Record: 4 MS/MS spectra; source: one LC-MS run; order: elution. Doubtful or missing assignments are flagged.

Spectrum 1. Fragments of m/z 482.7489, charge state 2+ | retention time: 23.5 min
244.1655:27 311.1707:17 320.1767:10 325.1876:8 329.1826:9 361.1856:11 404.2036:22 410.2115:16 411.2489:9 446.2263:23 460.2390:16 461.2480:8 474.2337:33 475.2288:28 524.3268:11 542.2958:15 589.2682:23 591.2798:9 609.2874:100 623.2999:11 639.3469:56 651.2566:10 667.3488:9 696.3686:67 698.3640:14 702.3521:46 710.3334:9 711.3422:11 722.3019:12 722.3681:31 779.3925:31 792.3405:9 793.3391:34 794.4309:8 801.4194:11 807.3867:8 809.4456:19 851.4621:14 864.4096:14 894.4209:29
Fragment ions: y3 361.1856 | prec-NH3^2+ 474.2337 | y4 475.2288 | y5 589.2682 | y6 702.3521 | y7 801.4194
Peptide call: YVINNEGR (probable)
Monoisotopic mass: 963.4774 Da
Backbone bonds with an ion: 5 of 7
Order not shown by the fragments: E6-R8

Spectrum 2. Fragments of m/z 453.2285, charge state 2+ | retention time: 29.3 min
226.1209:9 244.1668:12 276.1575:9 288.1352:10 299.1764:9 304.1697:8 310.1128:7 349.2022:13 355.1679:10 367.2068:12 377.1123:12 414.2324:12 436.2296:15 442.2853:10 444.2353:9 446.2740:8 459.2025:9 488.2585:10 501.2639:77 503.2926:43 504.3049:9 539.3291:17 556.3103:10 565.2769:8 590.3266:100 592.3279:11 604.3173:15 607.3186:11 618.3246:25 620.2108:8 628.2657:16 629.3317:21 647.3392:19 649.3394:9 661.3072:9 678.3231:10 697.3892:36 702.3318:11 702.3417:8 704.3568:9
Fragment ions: a2 288.1352 | y4 446.2740 | y5 503.2926 | y6 590.3266
Peptide call: EWSGSLAR (likely)

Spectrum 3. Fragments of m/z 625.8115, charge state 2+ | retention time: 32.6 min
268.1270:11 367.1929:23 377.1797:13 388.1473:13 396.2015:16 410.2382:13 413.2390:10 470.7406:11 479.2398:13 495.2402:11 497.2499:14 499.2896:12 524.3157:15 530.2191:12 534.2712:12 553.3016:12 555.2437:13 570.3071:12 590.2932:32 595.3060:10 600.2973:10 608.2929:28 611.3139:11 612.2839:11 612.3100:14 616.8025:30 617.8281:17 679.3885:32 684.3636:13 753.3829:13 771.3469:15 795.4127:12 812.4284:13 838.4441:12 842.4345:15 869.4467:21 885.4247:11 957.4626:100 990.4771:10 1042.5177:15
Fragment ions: y3 367.1929 | y10^2+ 590.2932 | prec-H2O^2+ 616.8025 | b7 771.3469 | y9 1042.5177
Peptide call: AHNEFTAIYGK (likely)

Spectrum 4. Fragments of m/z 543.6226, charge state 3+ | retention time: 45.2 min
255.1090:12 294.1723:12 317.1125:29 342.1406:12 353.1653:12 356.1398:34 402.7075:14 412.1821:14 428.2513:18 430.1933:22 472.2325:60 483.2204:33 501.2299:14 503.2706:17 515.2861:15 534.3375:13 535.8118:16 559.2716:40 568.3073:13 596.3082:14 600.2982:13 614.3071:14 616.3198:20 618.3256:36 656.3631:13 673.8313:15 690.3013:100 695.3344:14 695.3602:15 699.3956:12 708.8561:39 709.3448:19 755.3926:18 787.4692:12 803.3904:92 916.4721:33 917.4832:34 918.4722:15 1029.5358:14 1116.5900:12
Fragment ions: nothing assigned
Peptide call: unknown

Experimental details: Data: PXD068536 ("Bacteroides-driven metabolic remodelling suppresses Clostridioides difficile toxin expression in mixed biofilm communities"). This one is from Phocaeicola dorei CL02T00C15. The protease here was trypsin. Note that the instrument was timsTOF Pro.